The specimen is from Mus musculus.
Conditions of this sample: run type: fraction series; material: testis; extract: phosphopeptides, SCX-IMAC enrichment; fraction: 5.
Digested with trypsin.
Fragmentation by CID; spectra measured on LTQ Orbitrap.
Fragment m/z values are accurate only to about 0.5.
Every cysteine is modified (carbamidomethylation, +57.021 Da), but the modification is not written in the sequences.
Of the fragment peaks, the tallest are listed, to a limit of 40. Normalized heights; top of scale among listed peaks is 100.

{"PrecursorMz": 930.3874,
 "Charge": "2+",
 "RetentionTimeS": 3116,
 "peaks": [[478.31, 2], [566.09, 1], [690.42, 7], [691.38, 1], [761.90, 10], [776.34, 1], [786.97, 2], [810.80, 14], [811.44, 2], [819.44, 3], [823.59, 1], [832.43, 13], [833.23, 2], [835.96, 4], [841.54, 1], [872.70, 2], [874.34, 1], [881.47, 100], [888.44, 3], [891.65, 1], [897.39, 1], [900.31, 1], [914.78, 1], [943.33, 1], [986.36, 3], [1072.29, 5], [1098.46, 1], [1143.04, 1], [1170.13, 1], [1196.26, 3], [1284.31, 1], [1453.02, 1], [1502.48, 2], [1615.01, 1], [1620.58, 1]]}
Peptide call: (pyro)-QKPCS(ph)PLS(ph)EPDAFLK
How sure: near certain, 99%
Modifications: cyclisation to pyroglutamate on the N-terminus, phosphorylation on S5 and phosphorylation on S8
Molecular formula: C76H120N18O30P2S
Theoretical neutral mass: 1858.7614 Da
Mass error: -0.6 ppm
Bonds covered: 5 of 14
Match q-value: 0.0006
Measured neutral mass: 1858.760 Da
Stretches of unproven order: Q1-K2, P3-L7, P10-D11, A12-K15
Interpreted peaks: 478.31 = y4, 690.42 = y6, 691.38 = y6 M+1, 761.90 = y13-H3PO4^2, 776.34 = b7-H3PO4, 810.80 = y13^2, 819.44 = y7, 874.34 = b7, 881.47 = p-H3PO4^2, 888.44 = y8-H3PO4, 943.33 = b8-H3PO4, 986.36 = y8, 1072.29 = b9-H3PO4, 1502.48 = b13-H3PO4